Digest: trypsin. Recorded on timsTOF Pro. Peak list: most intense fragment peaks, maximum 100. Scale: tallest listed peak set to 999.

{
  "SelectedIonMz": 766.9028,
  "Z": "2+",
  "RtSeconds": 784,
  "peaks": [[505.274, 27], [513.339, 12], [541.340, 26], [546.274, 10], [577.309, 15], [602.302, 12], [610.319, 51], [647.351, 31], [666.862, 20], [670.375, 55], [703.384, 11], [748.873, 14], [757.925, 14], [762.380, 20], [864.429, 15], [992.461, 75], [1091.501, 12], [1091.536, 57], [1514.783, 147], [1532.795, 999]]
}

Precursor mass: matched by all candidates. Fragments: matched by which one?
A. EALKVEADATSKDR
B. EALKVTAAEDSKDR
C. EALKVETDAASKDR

C, peptide EALKVETDAASKDR.

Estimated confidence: 99%
Interpreted peaks: 505.274 (y4); 647.351 (y6); 762.380 (y7); 992.461 (y9); 1091.536 (y10); 546.274 (y10 2+); 610.319 (y11 2+); 666.862 (y12 2+); 541.340 (b5); 670.375 (b6); 513.339 (a5); 1532.795 (prec)